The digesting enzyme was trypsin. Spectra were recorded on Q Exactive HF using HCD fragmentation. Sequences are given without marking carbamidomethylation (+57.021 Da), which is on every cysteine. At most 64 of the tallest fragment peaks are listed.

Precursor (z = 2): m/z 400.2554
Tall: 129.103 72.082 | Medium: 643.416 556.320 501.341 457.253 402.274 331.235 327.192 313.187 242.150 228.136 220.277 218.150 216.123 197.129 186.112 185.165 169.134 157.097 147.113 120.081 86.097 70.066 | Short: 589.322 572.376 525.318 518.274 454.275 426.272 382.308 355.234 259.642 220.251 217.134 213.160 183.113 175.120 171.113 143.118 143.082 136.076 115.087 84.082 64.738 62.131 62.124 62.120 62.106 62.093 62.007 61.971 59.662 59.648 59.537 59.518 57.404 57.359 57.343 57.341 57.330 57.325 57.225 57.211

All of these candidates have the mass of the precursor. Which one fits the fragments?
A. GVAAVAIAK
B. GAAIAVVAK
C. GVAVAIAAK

A, namely GVAAVAIAK. Ion types: b and y; matched: 9 for A, 3 for B and 7 for C.

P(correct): 99%
Peak identities: 129.103 a2; 72.082 imm(V); 157.097 b2; 86.097 imm(L/I); 313.187 internal-AAVA; 242.150 internal-VAA; 218.150 y2; 402.274 y4; 147.113 y1; 331.235 y3; 643.416 y7; 228.136 b3; 501.341 y5; 115.087 internal-AA-CO; 572.376 y6; 143.082 internal-AA; 84.082 imm(K-NH3); 355.234 internal-AVAI; 171.113 internal-VA; 143.118 internal-VA-CO